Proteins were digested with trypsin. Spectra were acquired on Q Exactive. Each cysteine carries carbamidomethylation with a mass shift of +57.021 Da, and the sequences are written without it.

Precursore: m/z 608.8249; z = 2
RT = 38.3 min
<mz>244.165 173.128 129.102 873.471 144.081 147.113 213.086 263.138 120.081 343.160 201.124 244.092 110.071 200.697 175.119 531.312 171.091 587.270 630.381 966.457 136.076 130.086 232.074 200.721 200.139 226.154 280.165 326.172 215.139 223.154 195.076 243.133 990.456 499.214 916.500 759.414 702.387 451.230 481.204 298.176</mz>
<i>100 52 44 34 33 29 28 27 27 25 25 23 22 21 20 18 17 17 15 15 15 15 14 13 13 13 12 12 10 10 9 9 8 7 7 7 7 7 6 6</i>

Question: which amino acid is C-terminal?
Lysine (K).

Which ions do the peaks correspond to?
147.11  y1
244.17  y2
531.31  y5
630.38  y6
759.41  y7
873.47  y8
587.27  b5
129.10  y1-H2O
130.09  y1-NH3
226.15  y2-H2O
213.09  b2-H2O
326.17  b3-H2O
280.17  int(SIP-H2O)
298.18  int(SIP)
343.16  int(NEV)

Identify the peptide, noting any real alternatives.
[Acetyl]-TSINEVSSIPK - almost certain

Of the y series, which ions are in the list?
y1, y2, y5, y6, y7 and y8.

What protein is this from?
Cell cycle control protein 50A isoform X1 (411573, A0A7M7GX63), residues 2 to 12.